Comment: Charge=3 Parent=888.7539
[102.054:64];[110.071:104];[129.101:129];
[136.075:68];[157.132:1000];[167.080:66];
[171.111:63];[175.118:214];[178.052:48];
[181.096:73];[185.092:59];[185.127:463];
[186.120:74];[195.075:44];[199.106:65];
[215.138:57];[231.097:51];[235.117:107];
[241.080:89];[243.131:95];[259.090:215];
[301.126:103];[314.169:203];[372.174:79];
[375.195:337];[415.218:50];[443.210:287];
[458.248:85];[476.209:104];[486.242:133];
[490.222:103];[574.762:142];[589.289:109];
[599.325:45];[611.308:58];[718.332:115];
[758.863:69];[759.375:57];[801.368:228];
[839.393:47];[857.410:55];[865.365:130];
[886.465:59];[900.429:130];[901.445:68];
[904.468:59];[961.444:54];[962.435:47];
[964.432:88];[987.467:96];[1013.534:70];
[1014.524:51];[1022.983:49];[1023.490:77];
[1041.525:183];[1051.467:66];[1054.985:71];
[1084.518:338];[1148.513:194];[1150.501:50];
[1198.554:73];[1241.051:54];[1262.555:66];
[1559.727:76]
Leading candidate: AIEEIGKYHPTYNPSVM[Oxidation]EVDAER (0.99)
PTMs: oxidation on M17 | Elemental formula: C116H178N30O40S | Calculated monoisotopic mass: 2663.2537 Da | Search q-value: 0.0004 | Source protein: Small ribosomal subunit protein bS16 (rpsP, O69879) | Residues: 33-55 | Species: Streptomyces coelicolor | Neutral mass: 2663.240 Da | Residues whose order the peaks leave open: A1-I2, G6-Y8, P10-Y12, A21-E22
Fragment annotation: 175.12 -> y1, 375.20 -> y3, 490.22 -> y4, 589.29 -> y5, 718.33 -> y6, 865.37 -> y7, 964.43 -> y8, 1051.47 -> y9, 1148.51 -> y10, 574.76 -> y10^2+, 1262.56 -> y11, 1054.99 -> y18^2+, 185.13 -> b2, 314.17 -> b3, 443.21 -> b4, 904.47 -> b8, 1041.53 -> b9, 758.86 -> b13^2+, 801.37 -> y7-CH4SO, 900.43 -> y8-CH4SO, 987.47 -> y9-CH4SO, 1084.52 -> y10-CH4SO, 1198.55 -> y11-CH4SO, 1559.73 -> y14-CH4SO, 1022.98 -> y18-CH4SO^2+, 886.47 -> b8-H2O, 611.31 -> b11-H2O^2+, 157.13 -> a2, 415.22 -> a4, 1013.53 -> a9, 167.08 -> internal PS-H2O, 171.11 -> internal IG, 181.10 -> internal PT-H2O, 185.09 -> internal PS, 199.11 -> internal PT, 215.14 -> internal IE-CO, 231.10 -> internal EE-CO, 235.12 -> internal HP, 241.08 -> internal EE-H2O, 243.13 -> internal IE, 259.09 -> internal EE, 301.13 -> internal YH, 372.17 -> internal IEE, 476.21 -> internal PTYN, 486.24 -> internal GKYH, 102.05 -> imm(E), 110.07 -> imm(H), 136.08 -> imm(Y), 1023.49 -> y18-CH4SO^2+ M+1

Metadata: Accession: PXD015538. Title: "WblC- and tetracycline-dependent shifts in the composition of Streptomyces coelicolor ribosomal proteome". Material from Streptomyces coelicolor A3(2) was analysed. Sample details: strain: A3(2); material: 70S ribosome fraction; genotype: wblC deletion mutant; treatment: tetracycline; dose: 0.25 µg/ml; time: 2 h. The peptides result from digestion with trypsin. Note that the data were acquired on Q Exactive with HCD fragmentation.